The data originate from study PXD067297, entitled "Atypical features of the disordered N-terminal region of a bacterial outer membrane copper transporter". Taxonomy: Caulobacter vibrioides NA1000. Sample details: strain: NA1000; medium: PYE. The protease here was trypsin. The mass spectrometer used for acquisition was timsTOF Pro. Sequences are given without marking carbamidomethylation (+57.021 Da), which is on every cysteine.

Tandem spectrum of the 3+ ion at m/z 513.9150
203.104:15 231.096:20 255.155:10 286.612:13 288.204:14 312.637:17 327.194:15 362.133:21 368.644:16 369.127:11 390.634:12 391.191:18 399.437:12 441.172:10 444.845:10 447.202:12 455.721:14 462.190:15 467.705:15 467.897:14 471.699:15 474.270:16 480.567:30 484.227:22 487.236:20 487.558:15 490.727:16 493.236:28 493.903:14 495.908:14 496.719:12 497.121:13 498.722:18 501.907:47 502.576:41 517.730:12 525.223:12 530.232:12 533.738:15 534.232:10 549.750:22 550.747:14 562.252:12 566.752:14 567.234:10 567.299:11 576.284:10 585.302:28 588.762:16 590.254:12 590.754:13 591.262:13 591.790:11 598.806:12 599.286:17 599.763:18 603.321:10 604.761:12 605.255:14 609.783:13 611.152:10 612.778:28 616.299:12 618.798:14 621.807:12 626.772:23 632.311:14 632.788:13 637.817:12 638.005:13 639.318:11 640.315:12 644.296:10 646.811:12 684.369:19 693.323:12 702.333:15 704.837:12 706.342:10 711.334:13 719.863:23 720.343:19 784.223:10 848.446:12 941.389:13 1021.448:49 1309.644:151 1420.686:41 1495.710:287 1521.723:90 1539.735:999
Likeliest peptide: unknown
Measured neutral mass: 1538.723 Da